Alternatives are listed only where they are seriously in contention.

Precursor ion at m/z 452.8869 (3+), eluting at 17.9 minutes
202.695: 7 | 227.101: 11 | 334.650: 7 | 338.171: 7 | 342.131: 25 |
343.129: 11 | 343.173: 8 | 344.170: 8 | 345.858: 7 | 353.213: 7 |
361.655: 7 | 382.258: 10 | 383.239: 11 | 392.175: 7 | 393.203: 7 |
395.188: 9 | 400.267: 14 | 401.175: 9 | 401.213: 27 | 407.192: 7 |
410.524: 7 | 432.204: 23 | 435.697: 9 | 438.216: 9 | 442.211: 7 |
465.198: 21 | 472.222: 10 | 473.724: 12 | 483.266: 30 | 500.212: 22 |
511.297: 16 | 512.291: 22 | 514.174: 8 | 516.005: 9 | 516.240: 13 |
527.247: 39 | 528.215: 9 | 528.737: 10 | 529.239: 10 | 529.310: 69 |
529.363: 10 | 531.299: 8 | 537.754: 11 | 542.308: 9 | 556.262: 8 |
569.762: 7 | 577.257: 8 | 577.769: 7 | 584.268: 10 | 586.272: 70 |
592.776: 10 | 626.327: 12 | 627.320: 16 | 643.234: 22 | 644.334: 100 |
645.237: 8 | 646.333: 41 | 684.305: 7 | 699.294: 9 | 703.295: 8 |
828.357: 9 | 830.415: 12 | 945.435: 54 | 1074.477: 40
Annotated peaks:
400.267	y3
529.310	y4
644.334	y5
830.415	y6
945.435	y7
1074.477	y8
537.754	y8^2
586.272	y9^2
527.247	b4
828.357	b6
382.258	y3-H2O
383.239	y3-NH3
511.297	y4-H2O
626.327	y5-H2O
407.192	y6-NH3^2
528.737	y8-H2O^2
529.239	y8-NH3^2
395.188	b3-NH3
227.101	internal PE
342.131	internal PED
401.175	internal DER
643.234	internal PEDWD
Proposed peptide: [Carbamidomethyl]-KPEDWDERPK
Probability: 85%
Elemental formula: C59H89N17O20 | Theoretical neutral mass: 1355.6470 Da | Error: -6.0 ppm | Matched intensity: 54% | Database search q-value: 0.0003 | Protein: Calnexin (CANX, P27824) | Protein positions: 283-292 | Observed mass: 1355.639 Da | Order not fixed by the main ion series: R8-K10

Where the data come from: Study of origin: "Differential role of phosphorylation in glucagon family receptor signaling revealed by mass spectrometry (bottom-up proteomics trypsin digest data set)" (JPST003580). This sample is of Homo sapiens origin. Experimental condition: strain: FreeStyle 293-F; material: cells; treatment: GIP (1-42); dose: 1 µM; time: 10 min. enzyme=trypsin.